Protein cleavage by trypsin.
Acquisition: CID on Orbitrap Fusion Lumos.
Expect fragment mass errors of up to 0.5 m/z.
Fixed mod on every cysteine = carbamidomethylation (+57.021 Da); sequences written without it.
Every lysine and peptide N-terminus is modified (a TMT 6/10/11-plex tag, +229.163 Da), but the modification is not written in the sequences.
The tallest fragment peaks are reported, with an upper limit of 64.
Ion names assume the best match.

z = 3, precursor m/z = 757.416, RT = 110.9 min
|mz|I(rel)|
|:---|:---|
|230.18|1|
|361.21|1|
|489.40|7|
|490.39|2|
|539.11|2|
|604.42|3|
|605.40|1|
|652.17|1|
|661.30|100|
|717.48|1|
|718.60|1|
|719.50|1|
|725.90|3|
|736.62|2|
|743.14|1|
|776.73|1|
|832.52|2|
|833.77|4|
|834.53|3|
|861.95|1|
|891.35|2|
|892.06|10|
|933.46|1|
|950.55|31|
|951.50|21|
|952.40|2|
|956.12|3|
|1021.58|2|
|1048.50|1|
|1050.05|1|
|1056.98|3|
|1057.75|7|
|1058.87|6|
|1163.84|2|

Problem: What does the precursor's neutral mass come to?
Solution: The m/z less the proton mass (1.00728), all multiplied by 3, is 2269.226 Da.

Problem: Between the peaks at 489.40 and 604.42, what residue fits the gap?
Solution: The step is 115.02; aspartate (D) has residue mass 115.03 and matches it.

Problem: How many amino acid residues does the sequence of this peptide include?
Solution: Its length is 14 residues.

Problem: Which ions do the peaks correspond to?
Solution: 661.30 (y7²⁺); 950.55 (b7); 951.50 (b7 iso1); 489.40 (y2); 833.77 (b11²⁺); 604.42 (y3); 490.39 (y2 iso1); 605.40 (y3 iso1)

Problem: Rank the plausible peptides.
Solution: MSTANTDPFKDDLK, 99%

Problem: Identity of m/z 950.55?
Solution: The ion observed at m/z 950.55 is b7. It represents the first 7 residues (MSTANTD), charge 1+.

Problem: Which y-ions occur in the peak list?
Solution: y2, y3 and y7.